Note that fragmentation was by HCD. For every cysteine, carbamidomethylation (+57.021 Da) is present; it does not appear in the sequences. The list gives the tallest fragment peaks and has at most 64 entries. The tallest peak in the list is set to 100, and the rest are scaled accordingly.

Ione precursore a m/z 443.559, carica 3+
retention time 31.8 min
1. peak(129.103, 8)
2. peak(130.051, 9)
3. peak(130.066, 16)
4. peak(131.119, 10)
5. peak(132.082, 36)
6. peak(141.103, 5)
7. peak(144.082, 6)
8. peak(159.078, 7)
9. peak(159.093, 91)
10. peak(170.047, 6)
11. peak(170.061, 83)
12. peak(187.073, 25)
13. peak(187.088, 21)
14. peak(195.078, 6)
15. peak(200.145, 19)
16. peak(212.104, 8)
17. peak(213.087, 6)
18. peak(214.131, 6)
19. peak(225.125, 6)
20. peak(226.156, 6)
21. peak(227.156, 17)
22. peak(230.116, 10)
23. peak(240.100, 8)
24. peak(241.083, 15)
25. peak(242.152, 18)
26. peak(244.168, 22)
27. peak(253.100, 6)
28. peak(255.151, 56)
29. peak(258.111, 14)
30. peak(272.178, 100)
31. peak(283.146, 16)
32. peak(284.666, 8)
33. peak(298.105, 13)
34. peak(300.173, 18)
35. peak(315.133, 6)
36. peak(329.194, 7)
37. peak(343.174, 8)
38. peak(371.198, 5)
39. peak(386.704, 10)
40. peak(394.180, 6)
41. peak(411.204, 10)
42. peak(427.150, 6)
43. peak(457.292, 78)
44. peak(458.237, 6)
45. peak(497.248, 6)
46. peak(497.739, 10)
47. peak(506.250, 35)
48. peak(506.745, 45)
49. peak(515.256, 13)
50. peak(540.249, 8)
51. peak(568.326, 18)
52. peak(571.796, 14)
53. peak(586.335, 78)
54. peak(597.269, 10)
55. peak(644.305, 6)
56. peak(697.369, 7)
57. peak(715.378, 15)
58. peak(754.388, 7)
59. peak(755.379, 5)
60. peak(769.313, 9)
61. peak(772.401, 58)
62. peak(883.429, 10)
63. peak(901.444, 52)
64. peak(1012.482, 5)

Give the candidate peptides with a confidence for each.
1. WIQEGEEGRPK, almost certain

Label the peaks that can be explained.
  129.10 y1-H2O
  159.08 internal EG-CO
  159.09 imm(W)
  187.07 internal EG
  214.13 internal GR
  226.16 y2-H2O
  230.12 internal QE-CO
  240.10 internal QE-H2O
  242.15 internal IQ
  244.17 y2
  258.11 internal QE
  272.18 a2
  284.67 y5-H2O^2+
  300.17 b2
  315.13 internal QEG
  343.17 internal EGR
  371.20 internal IQE
  386.70 y7^2+
  411.20 b3-NH3
  457.29 y4
  506.25 y9-H2O^2+
  506.75 y9-NH3^2+
  515.26 y9^2+
  540.25 b4-NH3
  568.33 y5-H2O
  571.80 y10^2+
  586.34 y5
  597.27 b5-NH3
  697.37 y6-H2O
  715.38 y6
  754.39 y7-H2O
  755.38 y7-NH3
  772.40 y7
  883.43 y8-H2O
  901.44 y8
  1012.48 y9-NH3

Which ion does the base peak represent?
At m/z 272.178 the ion is a2, which denotes the first 2 residues (WI), charge 1+, minus CO.

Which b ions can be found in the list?
b2.

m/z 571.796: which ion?
The ion y10^2+ gives the peak at m/z 571.796; it corresponds to the last 10 residues (IQEGEEGRPK), charge 2+.

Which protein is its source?
Urokinase plasminogen activator surface receptor (PLAUR, Q03405), residues 151 to 161.